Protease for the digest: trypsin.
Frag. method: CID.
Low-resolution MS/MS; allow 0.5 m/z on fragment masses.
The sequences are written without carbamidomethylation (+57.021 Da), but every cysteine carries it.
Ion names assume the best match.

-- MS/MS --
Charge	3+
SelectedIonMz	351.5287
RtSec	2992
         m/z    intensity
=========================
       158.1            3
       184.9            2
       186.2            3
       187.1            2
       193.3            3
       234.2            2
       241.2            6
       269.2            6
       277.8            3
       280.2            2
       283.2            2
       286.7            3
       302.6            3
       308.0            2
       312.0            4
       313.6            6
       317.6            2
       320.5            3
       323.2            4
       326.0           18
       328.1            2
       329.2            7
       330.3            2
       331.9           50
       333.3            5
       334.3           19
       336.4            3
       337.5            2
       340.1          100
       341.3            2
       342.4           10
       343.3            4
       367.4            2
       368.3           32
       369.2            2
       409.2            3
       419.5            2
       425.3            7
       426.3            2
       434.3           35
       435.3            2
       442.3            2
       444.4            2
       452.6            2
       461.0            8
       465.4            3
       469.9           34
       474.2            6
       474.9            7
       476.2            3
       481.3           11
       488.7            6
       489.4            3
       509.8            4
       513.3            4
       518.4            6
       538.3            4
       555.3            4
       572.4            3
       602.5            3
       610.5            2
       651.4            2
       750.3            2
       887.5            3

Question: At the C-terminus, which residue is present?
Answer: Leucine or isoleucine, written L/I.

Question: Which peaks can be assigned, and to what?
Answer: {"269.2": "y2 +HI", "368.3": "y3 +V", "481.3": "y4 +L", "241.2": "y4²⁺", "610.5": "y5 +E", "434.3": "y7²⁺ +KE", "469.9": "y8²⁺ +A", "186.2": "b2 +NA", "572.4": "b5 +KEE", "286.7": "b5²⁺", "334.3": "b6-H2O²⁺", "369.2": "y3+i"}

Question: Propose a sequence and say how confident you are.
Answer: NAKEELVHI
Probability correct: 99%

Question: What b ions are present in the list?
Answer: b2 and b5.

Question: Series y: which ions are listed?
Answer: y2, y3, y4, y5, y7 and y8.

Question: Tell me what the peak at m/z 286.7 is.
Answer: The peak at m/z 286.7 is b5²⁺: the first 5 residues (NAKEE), charge 2+.